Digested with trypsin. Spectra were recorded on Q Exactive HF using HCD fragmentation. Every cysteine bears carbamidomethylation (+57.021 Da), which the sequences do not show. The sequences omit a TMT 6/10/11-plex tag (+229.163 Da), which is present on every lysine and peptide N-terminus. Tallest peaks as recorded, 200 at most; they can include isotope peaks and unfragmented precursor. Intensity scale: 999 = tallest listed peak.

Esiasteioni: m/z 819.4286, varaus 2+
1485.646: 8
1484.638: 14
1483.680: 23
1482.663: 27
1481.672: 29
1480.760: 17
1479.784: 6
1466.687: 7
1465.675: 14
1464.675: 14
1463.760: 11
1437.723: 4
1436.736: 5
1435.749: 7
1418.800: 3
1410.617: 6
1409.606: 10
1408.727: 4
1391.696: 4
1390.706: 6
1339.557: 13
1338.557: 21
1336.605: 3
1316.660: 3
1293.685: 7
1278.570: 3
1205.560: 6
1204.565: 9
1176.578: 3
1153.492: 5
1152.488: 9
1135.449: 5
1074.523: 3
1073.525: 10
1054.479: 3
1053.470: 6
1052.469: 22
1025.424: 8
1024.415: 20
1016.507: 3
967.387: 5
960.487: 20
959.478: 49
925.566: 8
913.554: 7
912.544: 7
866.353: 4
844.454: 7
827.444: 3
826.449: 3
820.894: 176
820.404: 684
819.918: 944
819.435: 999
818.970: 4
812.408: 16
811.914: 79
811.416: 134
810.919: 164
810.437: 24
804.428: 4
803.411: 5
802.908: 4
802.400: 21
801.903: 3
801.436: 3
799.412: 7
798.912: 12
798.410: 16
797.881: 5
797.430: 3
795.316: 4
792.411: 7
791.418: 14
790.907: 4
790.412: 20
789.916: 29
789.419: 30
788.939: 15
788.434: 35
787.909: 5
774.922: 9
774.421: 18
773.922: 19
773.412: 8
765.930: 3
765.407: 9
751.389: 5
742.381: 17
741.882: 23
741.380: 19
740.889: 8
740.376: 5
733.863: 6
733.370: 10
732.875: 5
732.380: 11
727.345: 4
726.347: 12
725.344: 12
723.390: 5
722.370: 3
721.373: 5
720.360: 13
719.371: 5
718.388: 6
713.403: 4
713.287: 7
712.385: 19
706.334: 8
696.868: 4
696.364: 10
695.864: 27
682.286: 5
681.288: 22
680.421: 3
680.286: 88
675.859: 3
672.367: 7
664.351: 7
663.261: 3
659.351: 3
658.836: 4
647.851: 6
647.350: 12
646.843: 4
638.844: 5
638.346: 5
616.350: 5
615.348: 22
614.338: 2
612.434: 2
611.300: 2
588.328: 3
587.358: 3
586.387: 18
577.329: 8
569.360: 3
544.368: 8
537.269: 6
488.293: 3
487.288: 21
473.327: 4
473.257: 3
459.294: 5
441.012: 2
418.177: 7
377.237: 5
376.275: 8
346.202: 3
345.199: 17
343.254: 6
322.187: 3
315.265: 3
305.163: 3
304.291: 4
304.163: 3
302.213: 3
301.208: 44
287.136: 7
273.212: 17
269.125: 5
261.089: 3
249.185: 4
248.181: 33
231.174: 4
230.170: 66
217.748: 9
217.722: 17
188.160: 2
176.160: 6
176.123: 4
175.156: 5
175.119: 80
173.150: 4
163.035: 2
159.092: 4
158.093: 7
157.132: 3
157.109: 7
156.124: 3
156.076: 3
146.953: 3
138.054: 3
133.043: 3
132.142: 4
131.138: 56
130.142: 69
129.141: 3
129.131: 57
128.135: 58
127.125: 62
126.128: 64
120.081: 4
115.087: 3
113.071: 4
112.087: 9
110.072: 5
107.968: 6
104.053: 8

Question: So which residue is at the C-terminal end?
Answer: R = arginine.

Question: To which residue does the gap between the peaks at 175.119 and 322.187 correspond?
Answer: The observed gap, 147.068, agrees with the residue mass of phenylalanine (F), 147.068.

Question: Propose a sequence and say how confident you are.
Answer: LSRPLECACFR
Confidence: 95%
Alternatives: none

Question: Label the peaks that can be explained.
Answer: imm. R-NH3 at 112.087, imm. F at 120.081, tag reporter at 126.128, tag reporter at 127.125, tag reporter at 128.135, tag reporter at 129.131, tag reporter at 129.141, tag reporter at 130.142, tag reporter at 131.138, tag reporter 13C at 132.142, imm. C(cam) at 133.043, y1-H2O at 157.109, y1-NH3 at 158.093, y1 at 175.119, y1 13C at 176.123, intact tag at 230.170, intact tag 13C at 231.174, a1 at 315.265, y2 at 322.187, b1 at 343.254, b3-NH3 at 569.360, b3 at 586.387, b9(2+) at 658.836, y5 at 713.287, b10(2+) at 732.380, b10(2+) 13C at 732.875, prec-NH3(2+) at 810.919, prec-NH3(2+) 13C at 811.416, prec-NH3(2+) 13C2 at 811.914, prec-NH3(2+) 13C3 at 812.408, b6 at 925.566, y8 at 1052.469, y8 13C at 1053.470, y8 13C2 at 1054.479, y10-NH3 at 1278.570, b9 at 1316.660
Probable second peptide in the scan: AWQGTADGGMMER, charge 2, m/z 819.88; its peaks: y2 at 304.163, b2 at 487.288, b3 at 615.348, b4 at 672.367, y6 at 680.286, b5 at 773.412, y7 at 795.316, b6 at 844.454, y8 at 866.353, b7 at 959.478, b8 at 1016.507, y10 at 1024.415, b9 at 1073.525, b10 at 1204.565, y12 at 1338.557